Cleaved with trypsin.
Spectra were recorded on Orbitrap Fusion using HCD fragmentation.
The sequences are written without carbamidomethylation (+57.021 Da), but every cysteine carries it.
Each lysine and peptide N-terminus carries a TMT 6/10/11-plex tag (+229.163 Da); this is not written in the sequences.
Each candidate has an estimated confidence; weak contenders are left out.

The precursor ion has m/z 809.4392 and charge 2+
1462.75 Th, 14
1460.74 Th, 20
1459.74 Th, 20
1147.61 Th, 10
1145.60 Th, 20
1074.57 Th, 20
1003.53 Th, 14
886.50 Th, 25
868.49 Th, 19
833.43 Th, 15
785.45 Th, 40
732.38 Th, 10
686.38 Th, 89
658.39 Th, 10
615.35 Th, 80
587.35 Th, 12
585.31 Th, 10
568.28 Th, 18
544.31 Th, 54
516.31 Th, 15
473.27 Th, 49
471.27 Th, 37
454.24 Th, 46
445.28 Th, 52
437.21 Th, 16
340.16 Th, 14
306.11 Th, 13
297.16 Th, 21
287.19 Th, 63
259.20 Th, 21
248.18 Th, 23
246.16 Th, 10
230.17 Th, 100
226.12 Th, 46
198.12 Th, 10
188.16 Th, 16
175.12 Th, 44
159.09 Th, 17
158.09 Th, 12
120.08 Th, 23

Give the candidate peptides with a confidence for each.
{"GWAAAVTFNPQAR": "secure"}

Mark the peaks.
175.12 -> y(1), 246.16 -> y(2), 471.27 -> y(4), 585.31 -> y(5), 732.38 -> y(6), 833.43 -> y(7), 1003.53 -> y(9), 1074.57 -> y(10), 1145.60 -> y(11), 287.19 -> b(1), 473.27 -> b(2), 544.31 -> b(3), 615.35 -> b(4), 686.38 -> b(5), 785.45 -> b(6), 886.50 -> b(7), 1147.61 -> b(9), 158.09 -> y(1)-NH3, 454.24 -> y(4)-NH3, 568.28 -> y(5)-NH3, 868.49 -> b(7)-H2O, 259.20 -> a(1), 445.28 -> a(2), 516.31 -> a(3), 587.35 -> a(4), 658.39 -> a(5), 198.12 -> PQ-CO internal, 226.12 -> PQ internal, 297.16 -> PQA internal, 340.16 -> NPQ internal, 120.08 -> F immonium, 159.09 -> W immonium, 230.17 -> cleaved tag

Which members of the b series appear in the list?
b1, b2, b3, b4, b5, b6, b7 and b9.

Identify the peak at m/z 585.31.
The peak at m/z 585.31 belongs to y(5), i.e. the last 5 residues (NPQAR), charge 1+.

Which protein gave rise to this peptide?
Phosphoribosylformylglycinamidine synthase (Pfas, D4AB17), residues 1127 to 1139.